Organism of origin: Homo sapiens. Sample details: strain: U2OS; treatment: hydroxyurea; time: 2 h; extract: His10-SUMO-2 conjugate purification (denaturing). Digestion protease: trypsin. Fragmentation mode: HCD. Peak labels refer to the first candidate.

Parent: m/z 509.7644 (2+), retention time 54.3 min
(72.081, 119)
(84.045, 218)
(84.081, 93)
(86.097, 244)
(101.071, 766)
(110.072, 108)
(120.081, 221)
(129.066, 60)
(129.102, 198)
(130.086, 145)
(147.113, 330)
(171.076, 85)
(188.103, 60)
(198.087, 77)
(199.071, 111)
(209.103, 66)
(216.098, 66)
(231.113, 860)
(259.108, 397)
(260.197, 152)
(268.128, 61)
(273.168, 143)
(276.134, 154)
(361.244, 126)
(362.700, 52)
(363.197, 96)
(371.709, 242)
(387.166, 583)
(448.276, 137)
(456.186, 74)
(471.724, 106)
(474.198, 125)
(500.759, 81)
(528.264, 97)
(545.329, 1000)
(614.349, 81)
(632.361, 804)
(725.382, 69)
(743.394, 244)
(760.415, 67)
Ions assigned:
y_5 545.329
a_2 231.113
y_6 632.361
immonium Q 101.071
b_3 387.166
b_2 259.108
y_1 147.113
y_7-NH3 743.394
immonium L/I 86.097
y_7-H2O 2+ 371.709
immonium F 120.081
a_1 84.045
y_1-H2O 129.102
internal-FQ 276.134
y_2 260.197
y_1-NH3 130.086
y_5 2+ 273.168
y_4 448.276
y_3 361.244
b_4 474.198
immonium K-NH3 84.081
precursor-H2O 2+ 500.759
y_6-H2O 614.349
internal-QS-H2O 198.087
b_4-H2O 456.186
y_7 760.415
internal-QS 216.098
internal-QS-CO 188.103
Assignment: [Gln->pyro-Glu]-QFQSPSTLK
Match confidence: high, 99%
Other candidates: none in contention
Chemical formula: C46H71N11O15 | Error: +1.1 ppm | Backbone bonds with an ion: 7 of 8 | Protein match: Zinc finger and BTB domain-containing protein 38 (ZBTB38, Q8NAP3) | Residues: 1018-1026 | Taxon: Homo sapiens | Stretches of unproven order: Q1-F2